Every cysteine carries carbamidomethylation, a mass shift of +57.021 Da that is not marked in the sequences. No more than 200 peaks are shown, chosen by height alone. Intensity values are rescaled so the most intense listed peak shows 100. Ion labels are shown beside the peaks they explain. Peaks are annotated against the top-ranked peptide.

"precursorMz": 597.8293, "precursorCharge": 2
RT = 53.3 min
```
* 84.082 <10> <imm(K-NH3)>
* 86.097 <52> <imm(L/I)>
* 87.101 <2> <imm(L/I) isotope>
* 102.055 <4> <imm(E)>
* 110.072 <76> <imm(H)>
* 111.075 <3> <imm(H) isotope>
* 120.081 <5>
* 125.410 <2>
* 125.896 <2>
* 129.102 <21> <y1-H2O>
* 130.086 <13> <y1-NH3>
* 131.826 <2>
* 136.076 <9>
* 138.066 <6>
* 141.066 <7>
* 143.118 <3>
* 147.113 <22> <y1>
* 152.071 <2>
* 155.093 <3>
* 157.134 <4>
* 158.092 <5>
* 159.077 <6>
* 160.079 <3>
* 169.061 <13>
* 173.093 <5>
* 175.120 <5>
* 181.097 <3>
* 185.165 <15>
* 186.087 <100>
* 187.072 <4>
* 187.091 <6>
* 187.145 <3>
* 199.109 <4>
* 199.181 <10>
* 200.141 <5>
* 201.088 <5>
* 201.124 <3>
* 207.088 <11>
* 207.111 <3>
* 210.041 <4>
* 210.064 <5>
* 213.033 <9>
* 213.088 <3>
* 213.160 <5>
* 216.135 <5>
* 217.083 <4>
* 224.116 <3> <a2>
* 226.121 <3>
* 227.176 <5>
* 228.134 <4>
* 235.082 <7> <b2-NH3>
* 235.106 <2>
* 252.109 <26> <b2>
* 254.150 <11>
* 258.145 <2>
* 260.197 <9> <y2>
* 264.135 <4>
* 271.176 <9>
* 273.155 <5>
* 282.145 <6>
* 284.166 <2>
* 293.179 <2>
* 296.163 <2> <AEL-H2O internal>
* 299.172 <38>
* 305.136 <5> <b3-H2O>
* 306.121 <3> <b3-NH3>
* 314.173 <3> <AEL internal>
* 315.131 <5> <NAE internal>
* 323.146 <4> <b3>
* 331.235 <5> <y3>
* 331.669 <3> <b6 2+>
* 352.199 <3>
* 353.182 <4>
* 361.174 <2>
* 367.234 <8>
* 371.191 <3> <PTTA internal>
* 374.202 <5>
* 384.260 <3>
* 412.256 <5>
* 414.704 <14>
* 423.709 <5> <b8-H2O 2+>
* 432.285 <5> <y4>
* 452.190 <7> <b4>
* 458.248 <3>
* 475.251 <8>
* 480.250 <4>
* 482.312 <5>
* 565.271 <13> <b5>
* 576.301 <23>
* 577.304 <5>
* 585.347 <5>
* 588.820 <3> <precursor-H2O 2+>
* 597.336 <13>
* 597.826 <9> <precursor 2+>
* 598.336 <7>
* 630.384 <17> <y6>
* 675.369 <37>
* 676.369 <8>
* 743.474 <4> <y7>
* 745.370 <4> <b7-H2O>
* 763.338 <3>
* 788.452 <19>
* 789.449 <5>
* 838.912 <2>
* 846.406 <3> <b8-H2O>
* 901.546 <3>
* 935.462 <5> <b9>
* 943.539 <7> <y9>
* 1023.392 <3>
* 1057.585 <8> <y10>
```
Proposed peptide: HNAELPTTALK
Chance of being right: 99%
PTMs: none | Molecular formula: C52H87N15O17 | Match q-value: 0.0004 | Protein match: Mortality factor related protein 1 (mrg-1, A7DTF0) | Position in protein: 75-85 | Order not fixed by the main ion series: none

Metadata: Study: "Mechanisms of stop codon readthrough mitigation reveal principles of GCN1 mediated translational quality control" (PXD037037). The study covers Caenorhabditis elegans and Homo sapiens. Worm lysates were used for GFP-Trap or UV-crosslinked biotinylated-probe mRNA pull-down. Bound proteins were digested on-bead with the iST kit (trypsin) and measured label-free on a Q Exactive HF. Digestion of the proteins employed trypsin. Peptides were fragmented with HCD and the spectra were recorded on Q Exactive HF.